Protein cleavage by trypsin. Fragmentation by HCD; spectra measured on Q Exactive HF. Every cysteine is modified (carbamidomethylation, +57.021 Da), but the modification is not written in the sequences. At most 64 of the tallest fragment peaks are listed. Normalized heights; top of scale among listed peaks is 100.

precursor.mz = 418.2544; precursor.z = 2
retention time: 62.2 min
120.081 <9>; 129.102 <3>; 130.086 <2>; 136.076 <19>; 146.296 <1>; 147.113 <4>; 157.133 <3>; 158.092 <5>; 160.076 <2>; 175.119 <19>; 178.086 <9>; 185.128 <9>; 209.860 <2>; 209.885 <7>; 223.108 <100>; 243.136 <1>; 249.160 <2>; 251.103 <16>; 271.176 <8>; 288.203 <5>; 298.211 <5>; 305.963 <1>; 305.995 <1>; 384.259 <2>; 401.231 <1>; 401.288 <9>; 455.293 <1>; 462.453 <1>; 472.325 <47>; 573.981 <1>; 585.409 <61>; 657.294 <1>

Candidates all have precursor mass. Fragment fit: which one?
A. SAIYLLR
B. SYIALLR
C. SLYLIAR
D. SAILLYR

The peptide is SYIALLR (B). The counts of b and y ions that match are 3 for A, 6 for B, 2 for C and 1 for D.

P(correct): 99%
Peaks accounted for: y1+ 175.119; y2+ 288.203; y3+ 401.288; y4+ 472.325; y5+ 585.409; b2+ 251.103; y1-NH3+ 158.092; y2-NH3+ 271.176; y3-NH3+ 384.259; a2+ 223.108; internal IA-CO 157.133; internal IA 185.128; internal IAL 298.211; Y immonium 136.076